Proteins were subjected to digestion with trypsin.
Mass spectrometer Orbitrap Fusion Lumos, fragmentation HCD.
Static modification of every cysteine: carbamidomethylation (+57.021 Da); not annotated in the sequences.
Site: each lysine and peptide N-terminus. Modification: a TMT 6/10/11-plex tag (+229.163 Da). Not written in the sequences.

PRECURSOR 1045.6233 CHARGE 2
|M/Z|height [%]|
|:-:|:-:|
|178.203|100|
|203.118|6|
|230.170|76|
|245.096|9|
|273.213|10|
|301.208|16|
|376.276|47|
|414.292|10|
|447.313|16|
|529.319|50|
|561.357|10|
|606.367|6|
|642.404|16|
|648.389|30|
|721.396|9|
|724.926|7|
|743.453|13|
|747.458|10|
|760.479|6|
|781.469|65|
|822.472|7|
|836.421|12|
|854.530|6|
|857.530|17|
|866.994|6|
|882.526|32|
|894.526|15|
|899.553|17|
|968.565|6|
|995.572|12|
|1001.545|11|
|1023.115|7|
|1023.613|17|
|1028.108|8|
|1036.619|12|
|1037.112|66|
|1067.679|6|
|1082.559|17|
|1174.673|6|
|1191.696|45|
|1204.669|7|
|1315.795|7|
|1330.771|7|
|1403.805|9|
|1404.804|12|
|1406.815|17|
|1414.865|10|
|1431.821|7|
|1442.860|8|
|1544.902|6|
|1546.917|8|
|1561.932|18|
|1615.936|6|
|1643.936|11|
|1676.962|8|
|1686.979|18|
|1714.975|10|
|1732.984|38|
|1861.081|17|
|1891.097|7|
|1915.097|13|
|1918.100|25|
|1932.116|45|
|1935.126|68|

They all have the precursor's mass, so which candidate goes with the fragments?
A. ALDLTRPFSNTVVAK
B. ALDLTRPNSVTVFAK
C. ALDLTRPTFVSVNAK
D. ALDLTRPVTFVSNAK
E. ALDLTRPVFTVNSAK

ALDLTRPVTFVSNAK, option D. Per candidate, the matched b and y ions number 16 for A, 16 for B, 18 for C, 22 for D and 20 for E.

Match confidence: 99%
Peak assignments: cleaved tag = 230.170; a1 = 273.213; b1 = 301.208; y1 = 376.276; b2 = 414.292; y2 = 447.313; b3 = 529.319; y3 = 561.357; b4 = 642.404; y4 = 648.389; y11++ = 724.926; b5 = 743.453; y5 = 747.458; y12++ = 781.469; b13++ = 822.472; b6-NH3 = 882.526; y6 = 894.526; b6 = 899.553; y7 = 995.572; parent-H2O++ = 1036.619; parent-NH3++ = 1037.112; y9-NH3 = 1174.673; y9 = 1191.696; y10-NH3 = 1330.771; a11 = 1414.865; y11-NH3 = 1431.821; b11 = 1442.860; y12-NH3 = 1544.902; y12 = 1561.932; a13 = 1615.936; b13 = 1643.936; y13 = 1676.962; a14 = 1686.979; b14 = 1714.975